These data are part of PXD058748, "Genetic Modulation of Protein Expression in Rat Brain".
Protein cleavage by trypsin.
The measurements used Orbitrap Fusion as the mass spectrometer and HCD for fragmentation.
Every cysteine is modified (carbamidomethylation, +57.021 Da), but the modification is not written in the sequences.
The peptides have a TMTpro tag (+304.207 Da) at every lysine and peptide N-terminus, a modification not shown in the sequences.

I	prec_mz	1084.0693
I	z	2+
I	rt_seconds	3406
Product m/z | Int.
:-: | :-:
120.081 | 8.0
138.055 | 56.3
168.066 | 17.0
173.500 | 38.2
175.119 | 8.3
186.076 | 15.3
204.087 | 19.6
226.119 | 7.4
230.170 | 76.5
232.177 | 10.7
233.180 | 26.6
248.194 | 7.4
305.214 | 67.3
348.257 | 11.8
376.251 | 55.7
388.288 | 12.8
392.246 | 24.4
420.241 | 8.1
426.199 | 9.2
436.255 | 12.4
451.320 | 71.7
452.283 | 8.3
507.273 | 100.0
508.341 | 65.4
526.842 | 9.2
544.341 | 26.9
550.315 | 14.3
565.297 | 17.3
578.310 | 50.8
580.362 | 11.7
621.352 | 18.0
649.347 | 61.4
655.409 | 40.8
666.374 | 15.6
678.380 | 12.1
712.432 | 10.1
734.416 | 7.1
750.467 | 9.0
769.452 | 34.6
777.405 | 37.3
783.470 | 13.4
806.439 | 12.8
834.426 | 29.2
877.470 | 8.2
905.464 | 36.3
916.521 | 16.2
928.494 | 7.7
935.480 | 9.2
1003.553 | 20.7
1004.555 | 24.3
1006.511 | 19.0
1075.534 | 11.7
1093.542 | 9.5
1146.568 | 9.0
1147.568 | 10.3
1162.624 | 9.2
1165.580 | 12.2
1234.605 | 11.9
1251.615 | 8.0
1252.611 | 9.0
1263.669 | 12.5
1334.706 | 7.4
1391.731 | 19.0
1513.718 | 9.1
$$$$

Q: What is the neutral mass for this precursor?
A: Using (m/z − 1.00728) × 2, the mass is 2166.124 Da.

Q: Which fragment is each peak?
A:
ion	m/z
imm. F	120.081
cleaved tag	305.214
b1	392.246
y1	451.320
b2	507.273
y2	508.341
a3	550.315
b3	578.310
a4	621.352
b4	649.347
y3	655.409
y4	769.452
b5	777.405
b6	834.426
a7	877.470
b7	905.464
y5	916.521
y6	1003.553
y6 iso1	1004.555
b8	1006.511
b9	1093.542
b10-18	1146.568
b10-18 iso1	1147.568
b11	1251.615
b11 iso1	1252.611

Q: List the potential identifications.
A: SDAAQGATSASFNFGK (prob. 99%)

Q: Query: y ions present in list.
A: y1, y2, y3, y4, y5 and y6.

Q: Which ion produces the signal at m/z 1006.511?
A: m/z 1006.511, ion b8, the first 8 residues (SDAAQGAT), charge 1+.

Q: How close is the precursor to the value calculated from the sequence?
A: The calculated value is m/z 1084.0674, and the resulting error is +1.8 ppm.

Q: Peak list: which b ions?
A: b1, b2, b3, b4, b5, b6, b7, b8, b9 and b11.